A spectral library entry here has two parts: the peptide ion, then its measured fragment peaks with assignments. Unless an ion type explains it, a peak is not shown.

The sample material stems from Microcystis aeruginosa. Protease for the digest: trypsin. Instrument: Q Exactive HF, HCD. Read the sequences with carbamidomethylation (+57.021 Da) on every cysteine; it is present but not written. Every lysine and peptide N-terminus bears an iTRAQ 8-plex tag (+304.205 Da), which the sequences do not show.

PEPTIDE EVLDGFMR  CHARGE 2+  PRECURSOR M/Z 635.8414
510.249 = 9999 (y4)
175.119 = 5219 (y1)
434.253 = 4953 (b1)
289.132 = 2165 (y2-NH3)
533.322 = 2145 (b2)
837.427 = 1560 (y7)
158.092 = 1542 (y1-NH3)
104.053 = 1535 (immonium M)
761.432 = 1329 (b4)
818.454 = 1179 (b5)
738.359 = 1059 (y6)
112.087 = 812 (immonium R-NH3)
625.275 = 795 (y5)
646.405 = 644 (b3)
965.522 = 606 (b6)
320.124 = 577 (internal DGF)
493.223 = 563 (y4-NH3)
937.531 = 561 (a6)
505.329 = 542 (a2)
406.258 = 498 (a1)
229.117 = 488 (internal LD)
306.159 = 461 (y2)
286.139 = 451 (internal LDG)
201.123 = 431 (internal LD-CO)
205.097 = 417 (internal GF)
177.102 = 285 (internal GF-CO)
Chance of being right: 0.99

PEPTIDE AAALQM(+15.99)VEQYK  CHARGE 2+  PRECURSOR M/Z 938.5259
376.246 = 9999 (b1)
518.320 = 7920 (b3)
451.315 = 7007 (y1)
447.283 = 6554 (b2)
631.405 = 4131 (b4)
759.465 = 3160 (b5)
305.208 = 2897 (intact tag)
614.377 = 2511 (y2)
906.516 = 2334 (precursor-CH4SO++)
842.502 = 2242 (b6-CH4SO)
136.076 = 1427 (immonium Y)
419.291 = 1391 (a2)
871.486 = 1198 (y4)
490.325 = 1142 (a3)
348.251 = 1009 (a1)
1053.576 = 894 (y6-CH4SO)
101.071 = 796 (immonium Q)
725.402 = 788 (y3-NH3)
970.547 = 785 (y5)
742.433 = 775 (y3)
1181.641 = 659 (y7-CH4SO)
941.563 = 642 (b7-CH4SO)
1134.601 = 564 (b8)
603.409 = 563 (a4)
731.469 = 525 (a5)
Chance of being right: 0.99

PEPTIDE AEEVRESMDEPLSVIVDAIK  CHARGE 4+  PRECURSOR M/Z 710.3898
451.314 = 9999 (y1)
740.845 = 5922 (b10++)
880.424 = 4397 (b13-H2O++)
676.323 = 2602 (b9++)
564.401 = 2002 (y2)
889.430 = 1659 (b13++)
750.465 = 1554 (y4)
929.959 = 1042 (b14-H2O++)
845.911 = 869 (b12++)
849.520 = 785 (y5)
376.246 = 766 (b1)
635.440 = 696 (y3)
Chance of being right: 0.99

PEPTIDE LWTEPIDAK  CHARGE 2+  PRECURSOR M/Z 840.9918
418.293 = 9999 (b1)
451.315 = 5644 (y1)
305.209 = 4532 (intact tag)
522.352 = 4321 (y2)
604.368 = 2786 (b2)
834.459 = 2742 (b4)
847.513 = 2587 (y5)
390.299 = 2010 (a1)
576.378 = 1279 (a2)
326.171 = 992 (internal PID)
705.420 = 947 (b3)
1159.629 = 904 (b7)
637.380 = 867 (y3)
687.408 = 853 (b3-H2O)
816.451 = 778 (b4-H2O)
1077.604 = 656 (y7)
1263.680 = 614 (y8)
Chance of being right: 0.99